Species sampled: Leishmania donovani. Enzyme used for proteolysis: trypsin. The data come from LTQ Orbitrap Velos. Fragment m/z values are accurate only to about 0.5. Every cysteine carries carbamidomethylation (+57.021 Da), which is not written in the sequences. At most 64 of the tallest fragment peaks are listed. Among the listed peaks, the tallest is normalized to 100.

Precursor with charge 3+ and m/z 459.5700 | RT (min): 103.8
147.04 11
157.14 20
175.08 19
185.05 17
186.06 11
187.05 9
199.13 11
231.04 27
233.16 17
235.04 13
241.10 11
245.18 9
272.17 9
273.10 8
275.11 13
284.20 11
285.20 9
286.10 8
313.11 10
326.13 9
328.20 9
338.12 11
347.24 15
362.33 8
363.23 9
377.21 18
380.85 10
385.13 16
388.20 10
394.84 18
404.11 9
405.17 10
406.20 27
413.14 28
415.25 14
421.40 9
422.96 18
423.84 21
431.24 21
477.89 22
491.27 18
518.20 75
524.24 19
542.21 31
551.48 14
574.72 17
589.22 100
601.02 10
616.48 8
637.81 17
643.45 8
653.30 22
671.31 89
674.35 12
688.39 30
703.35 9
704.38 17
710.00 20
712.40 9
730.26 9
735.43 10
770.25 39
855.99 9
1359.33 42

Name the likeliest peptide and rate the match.
QFFIAVEEEHK - 0.99

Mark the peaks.
  147.04 y_1+
  284.20 y_2+
  405.17 b_3-H2O+
  406.20 b_3-NH3+
  413.14 y_3+
  421.40 y_7++
  422.96 b_3+
  477.89 y_8++
  518.20 b_4-H2O+
  524.24 y_4-H2O+
  542.21 y_4+
  551.48 y_9++
  589.22 b_5-H2O+
  671.31 y_5+
  688.39 b_6-H2O+
  770.25 y_6+

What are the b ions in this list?
b3.

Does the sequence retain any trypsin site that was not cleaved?
Count: 0.

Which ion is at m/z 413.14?
The peak at m/z 413.14 is the ion y_3+, which here means the last 3 residues (EHK), charge 1+.